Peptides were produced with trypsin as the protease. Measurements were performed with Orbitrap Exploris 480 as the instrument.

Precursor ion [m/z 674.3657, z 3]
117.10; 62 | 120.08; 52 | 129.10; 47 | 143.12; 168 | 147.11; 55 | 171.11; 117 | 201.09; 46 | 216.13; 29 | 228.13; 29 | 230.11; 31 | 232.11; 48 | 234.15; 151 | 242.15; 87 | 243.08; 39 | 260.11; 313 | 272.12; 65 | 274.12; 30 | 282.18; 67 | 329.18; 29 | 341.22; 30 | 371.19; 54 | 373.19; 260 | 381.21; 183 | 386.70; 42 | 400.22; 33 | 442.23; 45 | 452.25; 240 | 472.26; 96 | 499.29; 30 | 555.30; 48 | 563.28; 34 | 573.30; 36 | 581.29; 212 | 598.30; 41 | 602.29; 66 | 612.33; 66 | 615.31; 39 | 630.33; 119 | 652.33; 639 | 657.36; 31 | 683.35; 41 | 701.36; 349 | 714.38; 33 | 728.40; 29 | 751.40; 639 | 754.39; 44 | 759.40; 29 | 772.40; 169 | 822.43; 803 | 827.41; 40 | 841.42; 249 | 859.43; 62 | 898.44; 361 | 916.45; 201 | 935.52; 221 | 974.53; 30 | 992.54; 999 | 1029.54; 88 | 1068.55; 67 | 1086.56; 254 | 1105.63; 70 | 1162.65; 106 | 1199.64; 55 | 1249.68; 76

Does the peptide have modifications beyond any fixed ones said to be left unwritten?
Yes. Present: carbamidomethylation on C2.

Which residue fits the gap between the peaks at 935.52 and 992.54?
With a residue mass of 57.02, glycine (G) matches the gap of 57.02.

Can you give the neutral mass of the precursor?
The m/z less the proton mass (1.00728), all multiplied by 3, is 2020.075 Da.

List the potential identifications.
VC(cam)IVTGAASGIGLAVAEAFSK
How sure: almost certain

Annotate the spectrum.
147.11 y1 +K, 234.15 y2 +S, 381.21 y3 +F, 452.25 y4 +A, 581.29 y5 +E, 652.33 y6 +A, 751.40 y7 +V, 822.43 y8 +A, 935.52 y9 +L, 992.54 y10 +G, 1105.63 y11 +I, 1162.65 y12 +G, 1249.68 y13 +S, 260.11 b2 +VC(cam), 373.19 b3 +I, 472.26 b4 +V, 573.30 b5 +T, 630.33 b6 +G, 701.36 b7 +A, 772.40 b8 +A, 859.43 b9 +S, 916.45 b10 +G, 1029.54 b11 +I, 1086.56 b12 +G, 1199.64 b13 +L, 129.10 y1-H2O, 216.13 y2-H2O, 563.28 y5-H2O, 974.53 y10-H2O, 555.30 b5-H2O, 683.35 b7-H2O, 754.39 b8-H2O, 841.42 b9-H2O, 898.44 b10-H2O, 1068.55 b12-H2O, 232.11 a2, 143.12 internal-GI-CO, 171.11 internal-GI, 201.09 internal-AE, 228.13 internal-GIG, 230.11 internal-TGA, 242.15 internal-GLA, 272.12 internal-AEA, 274.12 internal-C(cam)I, 329.18 internal-VTGA, 341.22 internal-GIGL, 371.19 internal-AVAE, 120.08 imm. F

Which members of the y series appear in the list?
y1, y2, y3, y4, y5, y6, y7, y8, y9, y10, y11, y12 and y13.

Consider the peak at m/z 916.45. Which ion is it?
Peak m/z 916.45 -> b10: the first 10 residues (VCIVTGAASG), charge 1+.

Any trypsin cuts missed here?
None were missed.

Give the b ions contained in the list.
b2, b3, b4, b5, b6, b7, b8, b9, b10, b11, b12 and b13.